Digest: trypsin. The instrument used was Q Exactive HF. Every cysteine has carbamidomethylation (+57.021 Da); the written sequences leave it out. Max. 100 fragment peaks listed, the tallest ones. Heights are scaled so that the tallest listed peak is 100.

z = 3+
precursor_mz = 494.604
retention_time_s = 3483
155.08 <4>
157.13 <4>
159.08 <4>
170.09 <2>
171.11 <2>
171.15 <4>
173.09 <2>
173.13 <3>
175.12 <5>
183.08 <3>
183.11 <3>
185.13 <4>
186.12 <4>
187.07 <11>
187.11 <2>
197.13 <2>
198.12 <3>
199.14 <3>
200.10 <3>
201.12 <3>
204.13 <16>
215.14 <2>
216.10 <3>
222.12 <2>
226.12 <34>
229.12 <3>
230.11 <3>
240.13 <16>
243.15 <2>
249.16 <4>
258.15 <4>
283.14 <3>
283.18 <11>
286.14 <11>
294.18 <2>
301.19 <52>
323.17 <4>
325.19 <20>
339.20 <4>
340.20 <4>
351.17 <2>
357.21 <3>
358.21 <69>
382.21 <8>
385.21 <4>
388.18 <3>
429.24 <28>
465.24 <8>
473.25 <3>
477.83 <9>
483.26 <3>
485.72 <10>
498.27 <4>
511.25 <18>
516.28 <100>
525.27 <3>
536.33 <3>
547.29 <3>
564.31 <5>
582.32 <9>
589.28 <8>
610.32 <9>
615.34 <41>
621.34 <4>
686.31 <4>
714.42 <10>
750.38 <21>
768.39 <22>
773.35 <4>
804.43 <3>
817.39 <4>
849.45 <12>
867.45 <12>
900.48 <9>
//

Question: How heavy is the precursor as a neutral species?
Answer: Taking the proton mass 1.00728 off the m/z and then multiplying by 3 gives 1480.790 Da.

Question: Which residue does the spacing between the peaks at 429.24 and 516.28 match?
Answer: They sit 87.04 apart, and that matches serine (S) (residue mass 87.03).

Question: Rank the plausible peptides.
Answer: EKPQVGEVVSAGPGK (confidence 99%)

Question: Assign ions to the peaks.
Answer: 204.13 y2+ | 301.19 y3+ | 358.21 y4+ | 429.24 y5+ | 516.28 y6+ | 615.34 y7+ | 714.42 y8+ | 900.48 y10+ | 258.15 b2+ | 483.26 b4+ | 582.32 b5+ | 768.39 b7+ | 867.45 b8+ | 186.12 y2-H2O+ | 187.11 y2-NH3+ | 283.18 y3-H2O+ | 340.20 y4-H2O+ | 498.27 y6-H2O+ | 240.13 b2-H2O+ | 465.24 b4-H2O+ | 621.34 b6-H2O+ | 750.38 b7-H2O+ | 849.45 b8-H2O+ | 155.08 internal GP | 159.08 internal SA | 171.15 internal VV-CO | 187.07 internal GE | 198.12 internal PQ-CO | 199.14 internal VV | 201.12 internal EV-CO | 216.10 internal SAG | 226.12 internal PQ | 229.12 internal EV | 286.14 internal VGE | 325.19 internal PQV | 357.21 internal VVSA | 382.21 internal PQVG | 385.21 internal VGEV | 511.25 internal PQVGE | 610.32 internal PQVGEV

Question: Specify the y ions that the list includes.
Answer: y2, y3, y4, y5, y6, y7, y8 and y10.

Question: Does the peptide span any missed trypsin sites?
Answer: No.